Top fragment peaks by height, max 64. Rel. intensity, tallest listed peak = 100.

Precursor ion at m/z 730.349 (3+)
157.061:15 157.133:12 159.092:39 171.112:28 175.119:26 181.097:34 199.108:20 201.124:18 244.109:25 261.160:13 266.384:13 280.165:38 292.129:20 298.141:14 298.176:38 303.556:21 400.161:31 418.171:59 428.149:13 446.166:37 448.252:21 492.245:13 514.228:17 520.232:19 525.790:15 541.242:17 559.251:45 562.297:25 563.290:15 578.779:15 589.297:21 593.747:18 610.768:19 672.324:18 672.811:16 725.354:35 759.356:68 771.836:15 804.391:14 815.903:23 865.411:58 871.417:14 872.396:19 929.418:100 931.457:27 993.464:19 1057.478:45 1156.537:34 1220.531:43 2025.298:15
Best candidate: SN(deam)GWILPTVYQGM(ox)YNATTR
How sure: 0.95
Modified residues: deamidation on N2 and oxidation on M13 | Formula: C97H145N25O31S | Matched intensity: 76% | Bonds covered: 11 of 18 | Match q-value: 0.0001
Peak identities:
929.418 y8
759.356 y13²⁺
418.171 a4
865.411 y8-CH4SO
1057.478 y9
559.251 b5
1220.531 y10
159.092 W immonium
280.165 internal-PTV-H2O
298.176 internal-PTV
446.166 b4
725.354 y6
1156.537 y10-CH4SO
181.097 internal-PT-H2O
171.112 internal-PT-CO
175.119 y1
244.109 internal-GW
562.297 y5
815.903 y14²⁺
448.252 y4
589.297 internal-PTVYQ
199.108 internal-PT
292.129 internal-YQ
872.396 y7
520.232 y9-H2O²⁺
610.768 y10²⁺
201.124 internal-TV
672.324 b6
541.242 b5-H2O
428.149 b4-H2O
492.245 internal-TVYQ

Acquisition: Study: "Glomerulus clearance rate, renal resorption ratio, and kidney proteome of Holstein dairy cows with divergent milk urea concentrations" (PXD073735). In terms of species, the sample is from Bos taurus. Conditions of this sample: strain: German Holstein; material: kidney cortex and medulla; medium: total mixed ration, 15% crude protein. Protein cleavage by trypsin. Measured on Q Exactive HF.